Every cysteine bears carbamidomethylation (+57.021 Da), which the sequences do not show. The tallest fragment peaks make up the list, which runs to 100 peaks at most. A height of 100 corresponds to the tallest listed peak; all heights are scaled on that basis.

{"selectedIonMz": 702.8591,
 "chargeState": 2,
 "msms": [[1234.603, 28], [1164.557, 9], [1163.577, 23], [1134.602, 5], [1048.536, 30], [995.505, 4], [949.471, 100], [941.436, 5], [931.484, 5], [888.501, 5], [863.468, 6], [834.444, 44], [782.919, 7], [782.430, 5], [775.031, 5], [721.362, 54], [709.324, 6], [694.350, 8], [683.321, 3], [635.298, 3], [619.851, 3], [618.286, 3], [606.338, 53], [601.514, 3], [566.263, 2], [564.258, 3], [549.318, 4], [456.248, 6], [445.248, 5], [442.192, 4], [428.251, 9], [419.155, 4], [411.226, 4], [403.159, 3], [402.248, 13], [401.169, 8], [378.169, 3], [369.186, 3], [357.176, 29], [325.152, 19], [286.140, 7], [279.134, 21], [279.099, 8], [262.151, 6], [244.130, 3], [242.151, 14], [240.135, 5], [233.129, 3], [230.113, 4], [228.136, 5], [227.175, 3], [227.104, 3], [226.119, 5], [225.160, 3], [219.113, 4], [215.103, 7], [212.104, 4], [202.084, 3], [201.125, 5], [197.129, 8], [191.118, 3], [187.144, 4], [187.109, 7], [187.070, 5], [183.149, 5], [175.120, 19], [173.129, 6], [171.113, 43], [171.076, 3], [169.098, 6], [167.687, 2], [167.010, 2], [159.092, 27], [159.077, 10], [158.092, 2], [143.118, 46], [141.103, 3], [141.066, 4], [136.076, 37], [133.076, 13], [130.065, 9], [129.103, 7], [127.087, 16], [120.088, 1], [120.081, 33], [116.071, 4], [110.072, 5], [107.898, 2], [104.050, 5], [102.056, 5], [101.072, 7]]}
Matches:
1. GLADVDLDGFGGLR | secure, 99%
Modifications: none
Formula: C61H97N17O21
Monoisotopic mass: 1403.7045 Da
Error: -0.6 ppm
Explained intensity: 61%
Backbone bonds with an ion: 10 of 13
Precursor neutral mass: 1403.704 Da
Order not shown by the fragments: G1-L2, G11-L13
Peak labels: 120.081 (imm(F)); 143.118 (a2); 158.092 (y1-17); 159.077 (internal-AD-28); 171.113 (b2); 175.120 (y1); 187.070 (internal-AD); 187.109 (internal-DV-28); 215.103 (internal-DV); 228.136 (internal-GGL); 242.151 (b3); 286.140 (internal-ADV); 357.176 (b4); 401.169 (internal-ADVD); 402.248 (y4); 428.251 (a5); 456.248 (b5); 549.318 (y5); 606.338 (y6); 694.350 (p-17^2+); 721.362 (y7); 834.444 (y8); 949.471 (y9); 1048.536 (y10); 1163.577 (y11); 1234.603 (y12)

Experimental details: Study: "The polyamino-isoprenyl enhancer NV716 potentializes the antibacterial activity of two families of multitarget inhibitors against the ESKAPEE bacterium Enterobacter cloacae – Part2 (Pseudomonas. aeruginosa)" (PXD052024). The origin of the sample is Pseudomonas aeruginosa BWHPSA046. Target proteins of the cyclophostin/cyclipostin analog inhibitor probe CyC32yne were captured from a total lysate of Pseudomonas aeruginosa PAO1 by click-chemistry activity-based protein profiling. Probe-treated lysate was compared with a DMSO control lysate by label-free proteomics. The protease used was trypsin. What were the spectra measured on? Q Exactive Plus. Fragments with a clear isotope pattern were recalculated as singly charged ions.